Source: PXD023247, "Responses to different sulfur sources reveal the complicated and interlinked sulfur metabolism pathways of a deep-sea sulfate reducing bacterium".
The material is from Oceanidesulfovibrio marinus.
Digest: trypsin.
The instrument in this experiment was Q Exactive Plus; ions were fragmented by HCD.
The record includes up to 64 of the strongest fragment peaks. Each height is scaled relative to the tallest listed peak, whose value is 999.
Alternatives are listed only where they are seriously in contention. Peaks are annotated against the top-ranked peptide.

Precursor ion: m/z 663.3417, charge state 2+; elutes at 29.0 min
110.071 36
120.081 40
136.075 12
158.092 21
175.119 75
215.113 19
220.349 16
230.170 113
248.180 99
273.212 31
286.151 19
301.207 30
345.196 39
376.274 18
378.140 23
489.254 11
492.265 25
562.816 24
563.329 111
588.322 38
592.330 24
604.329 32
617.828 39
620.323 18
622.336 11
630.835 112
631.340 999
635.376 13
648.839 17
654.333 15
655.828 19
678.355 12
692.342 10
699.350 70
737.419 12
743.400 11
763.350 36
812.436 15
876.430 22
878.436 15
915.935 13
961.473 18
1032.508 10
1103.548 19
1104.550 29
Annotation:
175.119 y1 +R
563.329 y5
678.355 y6 +D
878.436 y8 +AE
301.207 b1 +[TMT6plex]-A
763.350 b5
876.430 b6 +I
158.092 y1-NH3
215.113 y2-NH3
286.151 y3-NH3
961.473 y9-CH4SO
699.350 b5-CH4SO
812.436 b6-CH4SO
273.212 a1
631.340 precursor-CH4SO++
654.333 precursor-H2O++
120.081 imm F
230.170 tag ion
Hits:
- [TMT6plex]-AM[Oxidation]AEDIFAGR	99%
Calculated mass: 1324.6648 Da; Precursor mass error: +3.0 ppm; Cleavages seen: 6 of 9; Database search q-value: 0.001; Order taken from the database: A3-E4, F7-G9